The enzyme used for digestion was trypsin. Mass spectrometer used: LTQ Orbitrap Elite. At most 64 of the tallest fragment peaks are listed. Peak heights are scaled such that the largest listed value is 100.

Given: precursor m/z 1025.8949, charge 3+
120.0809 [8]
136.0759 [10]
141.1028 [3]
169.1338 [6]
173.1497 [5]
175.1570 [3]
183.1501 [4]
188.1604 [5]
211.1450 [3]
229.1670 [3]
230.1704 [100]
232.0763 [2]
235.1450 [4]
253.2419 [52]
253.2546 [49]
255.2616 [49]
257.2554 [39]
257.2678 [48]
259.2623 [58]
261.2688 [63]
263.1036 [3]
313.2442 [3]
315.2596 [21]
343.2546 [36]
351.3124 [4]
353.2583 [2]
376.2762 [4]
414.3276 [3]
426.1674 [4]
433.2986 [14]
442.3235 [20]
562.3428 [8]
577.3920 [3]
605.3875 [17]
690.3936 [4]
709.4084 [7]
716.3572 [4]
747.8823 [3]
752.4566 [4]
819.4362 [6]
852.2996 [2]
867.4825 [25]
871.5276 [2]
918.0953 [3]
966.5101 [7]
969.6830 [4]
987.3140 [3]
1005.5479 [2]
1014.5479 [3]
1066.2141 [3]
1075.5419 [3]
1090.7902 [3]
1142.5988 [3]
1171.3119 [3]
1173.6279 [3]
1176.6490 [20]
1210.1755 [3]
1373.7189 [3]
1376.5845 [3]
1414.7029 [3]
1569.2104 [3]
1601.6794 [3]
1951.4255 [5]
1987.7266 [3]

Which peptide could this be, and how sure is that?
[TMT6plex]-IVYFDFQVGDEK[TMT6plex]PLFEQEGK[TMT6plex] (secure)

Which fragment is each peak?
376.2762 is y_1, 433.2986 is y_2, 562.3428 is y_3, 690.3936 is y_4, 819.4362 is y_5, 966.5101 is y_6, 1176.6490 is y_8, 343.2546 is b_1, 442.3235 is b_2, 605.3875 is b_3, 752.4566 is b_4, 867.4825 is b_5, 1014.5479 is b_6, 1142.5988 is b_7, 315.2596 is a_1, 414.3276 is a_2, 577.3920 is a_3, 426.1674 is internal YFD, 120.0809 is imm(F), 136.0759 is imm(Y), 230.1704 is cleaved tag